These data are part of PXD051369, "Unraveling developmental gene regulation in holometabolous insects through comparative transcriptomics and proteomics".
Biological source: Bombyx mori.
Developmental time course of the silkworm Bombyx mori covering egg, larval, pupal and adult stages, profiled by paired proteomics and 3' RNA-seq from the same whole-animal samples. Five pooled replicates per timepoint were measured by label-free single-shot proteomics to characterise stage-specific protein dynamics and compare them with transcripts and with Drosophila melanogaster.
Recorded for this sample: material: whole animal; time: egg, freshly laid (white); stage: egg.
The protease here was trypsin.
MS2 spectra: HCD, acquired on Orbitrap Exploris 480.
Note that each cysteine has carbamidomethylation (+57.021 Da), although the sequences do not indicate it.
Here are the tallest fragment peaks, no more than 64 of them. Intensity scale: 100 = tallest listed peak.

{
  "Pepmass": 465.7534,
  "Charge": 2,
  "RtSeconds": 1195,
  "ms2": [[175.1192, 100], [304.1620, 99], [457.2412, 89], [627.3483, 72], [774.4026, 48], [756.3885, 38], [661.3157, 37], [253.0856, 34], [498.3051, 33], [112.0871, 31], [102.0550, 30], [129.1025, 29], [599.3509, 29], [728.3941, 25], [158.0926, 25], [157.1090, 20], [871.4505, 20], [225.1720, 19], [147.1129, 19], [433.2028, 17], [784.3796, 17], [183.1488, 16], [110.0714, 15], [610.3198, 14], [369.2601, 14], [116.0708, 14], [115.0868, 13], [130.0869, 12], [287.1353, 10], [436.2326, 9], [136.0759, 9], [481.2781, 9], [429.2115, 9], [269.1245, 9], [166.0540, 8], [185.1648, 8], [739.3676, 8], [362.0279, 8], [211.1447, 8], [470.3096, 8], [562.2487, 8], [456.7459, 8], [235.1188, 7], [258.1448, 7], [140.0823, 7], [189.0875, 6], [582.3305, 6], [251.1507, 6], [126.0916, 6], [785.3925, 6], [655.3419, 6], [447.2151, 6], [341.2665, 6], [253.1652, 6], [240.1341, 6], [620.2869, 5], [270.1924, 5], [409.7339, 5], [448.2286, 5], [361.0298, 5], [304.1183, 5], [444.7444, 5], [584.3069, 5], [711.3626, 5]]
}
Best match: RIVEEER (confidence 99%)
Modifications: none | Calculated mass: 929.4930 Da | Mass error: -0.9 ppm | Intensity explained: 67% | Backbone bonds with an ion: 6 of 6 | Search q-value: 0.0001 | Source protein: Stress-induced-phosphoprotein 1 (HOP, Q5CCL7) | Protein positions: 346-352 | Protein's organism: Bombyx mori | Neutral mass: 929.492 Da | Residues whose order the peaks leave open: none
Fragment assignments: 175.1192 (y1) | 304.1620 (y2) | 457.2412 (precursor-NH3(2+)) | 627.3483 (b5) | 774.4026 (y6) | 756.3885 (b6) | 661.3157 (y5) | 498.3051 (b4) | 112.0871 (imm R-NH3) | 102.0550 (imm E) | 599.3509 (a5) | 728.3941 (a6) | 158.0926 (y1-NH3) | 157.1090 (y1-H2O) | 433.2028 (y3) | 610.3198 (b5-NH3) | 369.2601 (b3) | 287.1353 (y2-NH3) | 481.2781 (b4-NH3) | 739.3676 (b6-NH3) | 470.3096 (a4) | 562.2487 (y4) | 456.7459 (precursor-H2O(2+)) | 341.2665 (a3) | 253.1652 (b2-NH3) | 270.1924 (b2)